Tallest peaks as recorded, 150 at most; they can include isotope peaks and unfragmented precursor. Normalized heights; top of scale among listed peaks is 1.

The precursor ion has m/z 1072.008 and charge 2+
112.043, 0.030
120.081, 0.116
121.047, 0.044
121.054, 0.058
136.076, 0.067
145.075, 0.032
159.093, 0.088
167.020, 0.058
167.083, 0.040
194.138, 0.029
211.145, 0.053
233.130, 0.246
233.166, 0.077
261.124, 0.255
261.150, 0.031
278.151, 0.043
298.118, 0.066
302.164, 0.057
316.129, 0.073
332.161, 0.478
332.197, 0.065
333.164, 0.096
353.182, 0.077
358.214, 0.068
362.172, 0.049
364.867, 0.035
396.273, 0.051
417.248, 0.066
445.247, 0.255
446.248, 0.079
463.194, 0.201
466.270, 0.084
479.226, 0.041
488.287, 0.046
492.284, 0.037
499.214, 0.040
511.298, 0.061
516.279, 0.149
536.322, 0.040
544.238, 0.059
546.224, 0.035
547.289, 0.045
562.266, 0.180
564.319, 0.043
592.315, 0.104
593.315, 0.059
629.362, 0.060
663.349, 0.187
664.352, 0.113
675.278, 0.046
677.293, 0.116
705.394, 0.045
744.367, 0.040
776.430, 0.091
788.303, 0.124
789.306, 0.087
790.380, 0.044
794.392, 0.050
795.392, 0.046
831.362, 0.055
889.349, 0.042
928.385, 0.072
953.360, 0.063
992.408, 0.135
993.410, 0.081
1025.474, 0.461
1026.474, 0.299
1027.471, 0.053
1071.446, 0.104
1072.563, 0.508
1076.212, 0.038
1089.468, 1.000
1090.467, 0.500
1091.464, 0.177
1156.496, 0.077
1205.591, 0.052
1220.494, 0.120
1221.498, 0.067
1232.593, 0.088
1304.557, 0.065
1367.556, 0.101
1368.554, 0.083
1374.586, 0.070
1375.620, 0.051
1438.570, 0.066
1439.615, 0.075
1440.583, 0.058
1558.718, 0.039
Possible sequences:
1. LFPYALAFMPPGYEEDM[Oxidation]K[Label:13C(6)15N(2)]: almost certain, 99%
Modified residues: oxidation on M17 and a heavy SILAC label on K18
Molecular formula: C95[13C]6H143N17[15N]2O28S2
Calculated monoisotopic mass: 2141.9933 Da
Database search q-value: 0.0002
Precursor neutral mass: 2142.001 Da
Identified fragments: imm F (120.081), imm Y (136.076), a2 (233.166), y2 (302.164), internal PYA (332.161), internal LAF (332.197), internal PYA+i (333.164), b3 (358.214), internal FPYA (479.226), internal PYALA (516.279), internal PPGYE (544.238), y4 (546.224), a5 (564.319), b5 (592.315), b5+i (593.315), internal PYALAF (663.349), internal PYALAF+i (664.352), y5 (675.278), b6 (705.394), b7 (776.430), y7-64 (831.362), y8 (992.408), y8+i (993.410), y9 (1089.468), y9+i (1090.467), y9+2i (1091.464), y10-64 (1156.496), y10 (1220.494), y10+i (1221.498), y11 (1367.556), y11+i (1368.554), y14-64 (1558.718)

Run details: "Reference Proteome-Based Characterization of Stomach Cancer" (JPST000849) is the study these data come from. The sample material stems from Homo sapiens. Protease for the digest: trypsin. For these measurements the instrument was Q Exactive and fragmentation was done by HCD.